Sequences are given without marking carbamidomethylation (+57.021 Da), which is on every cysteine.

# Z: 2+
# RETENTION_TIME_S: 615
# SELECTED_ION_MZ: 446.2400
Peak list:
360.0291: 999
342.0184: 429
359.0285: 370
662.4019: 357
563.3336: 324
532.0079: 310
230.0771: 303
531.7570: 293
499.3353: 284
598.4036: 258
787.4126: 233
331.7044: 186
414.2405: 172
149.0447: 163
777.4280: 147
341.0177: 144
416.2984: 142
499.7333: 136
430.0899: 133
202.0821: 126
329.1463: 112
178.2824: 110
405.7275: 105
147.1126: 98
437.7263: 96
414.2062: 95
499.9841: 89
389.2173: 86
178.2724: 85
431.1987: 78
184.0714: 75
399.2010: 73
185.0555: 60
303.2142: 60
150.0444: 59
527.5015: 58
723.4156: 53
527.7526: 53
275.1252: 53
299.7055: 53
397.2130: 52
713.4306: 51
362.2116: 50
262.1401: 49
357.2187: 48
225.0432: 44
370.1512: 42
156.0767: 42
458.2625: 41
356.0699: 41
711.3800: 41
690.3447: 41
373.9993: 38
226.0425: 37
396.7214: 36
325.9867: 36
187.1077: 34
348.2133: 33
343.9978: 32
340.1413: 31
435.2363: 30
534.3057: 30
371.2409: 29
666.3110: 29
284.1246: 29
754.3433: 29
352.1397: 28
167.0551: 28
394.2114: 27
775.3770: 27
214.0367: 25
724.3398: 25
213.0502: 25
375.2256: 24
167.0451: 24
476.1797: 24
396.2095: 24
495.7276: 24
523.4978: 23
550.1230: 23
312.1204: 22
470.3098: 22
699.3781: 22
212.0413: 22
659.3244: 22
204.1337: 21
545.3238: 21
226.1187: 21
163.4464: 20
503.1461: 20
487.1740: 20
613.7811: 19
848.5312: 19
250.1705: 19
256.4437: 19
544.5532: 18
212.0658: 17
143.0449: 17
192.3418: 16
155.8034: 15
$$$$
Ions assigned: 147.1126 y1, 202.0821 a2, 212.0658 b2-H2O, 213.0502 b2-NH3, 230.0771 b2, 299.7055 y5-CH4SO²⁺, 303.2142 y2, 312.1204 b3-NH3, 329.1463 b3, 331.7044 y5²⁺, 357.2187 y6-CH4SO²⁺, 389.2173 y6²⁺, 414.2405 prec-CH4SO²⁺, 416.2984 y3, 437.7263 prec-NH3²⁺, 476.1797 b4, 499.3353 y4-CH4SO, 545.3238 y4-H2O, 563.3336 y4, 598.4036 y5-CH4SO, 662.4019 y5, 713.4306 y6-CH4SO, 777.4280 y6
Interpretation: NDVM(+15.99)IRK [confident]
Modified residues: oxidation on M4
Formula: C36H66N12O12S
Calculated monoisotopic mass: 890.4644 Da
Precursor mass error: +1.2 ppm
Matched intensity: 34%
Cleavages seen: 6 of 6
Precursor neutral mass: 890.465 Da
Residues the ladder does not order: none

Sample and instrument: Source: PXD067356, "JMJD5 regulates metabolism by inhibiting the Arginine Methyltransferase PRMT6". Species in the dataset: Homo sapiens and Mus musculus. Recorded for this sample: genotype: JMJD5 wild type. Digest: trypsin. The instrument in this experiment was Orbitrap Fusion Lumos; ions were fragmented by HCD.